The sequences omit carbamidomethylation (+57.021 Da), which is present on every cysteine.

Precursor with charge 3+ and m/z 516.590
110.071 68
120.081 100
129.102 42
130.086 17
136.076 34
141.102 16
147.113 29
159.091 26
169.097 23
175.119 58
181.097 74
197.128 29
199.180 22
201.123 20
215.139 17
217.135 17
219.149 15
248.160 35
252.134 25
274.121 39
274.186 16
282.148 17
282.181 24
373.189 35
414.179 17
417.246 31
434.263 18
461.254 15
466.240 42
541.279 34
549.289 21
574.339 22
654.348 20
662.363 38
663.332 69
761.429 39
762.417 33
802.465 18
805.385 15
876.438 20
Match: LCVPAMNVNDSVTK (99%)
Elemental formula: C64H110N18O22S2
Explained intensity: 30%
Backbone bonds with an ion: 9 of 13
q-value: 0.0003
Precursor neutral mass: 1546.748 Da
Annotated peaks: y6 at 663.332 | y1-H2O at 129.102 | b2 at 274.121 | b3 at 373.189 | y2 at 248.160 | b5 at 541.279 | y1 at 147.113 | y5 at 549.289 | y8 at 876.438 | y4 at 434.263 | y1-NH3 at 130.086 | int(PAMN) at 414.179

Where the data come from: Source species: Mus musculus. Recorded for this sample: material: whole brain; genotype: microglia-specific Grb2 knockout (Cx3cr1-Cre Grb2 fl/fl); health: hydrocephalus. Enzymatic digestion was performed using trypsin. Fragment spectra were generated by HCD and measured on Q Exactive Plus.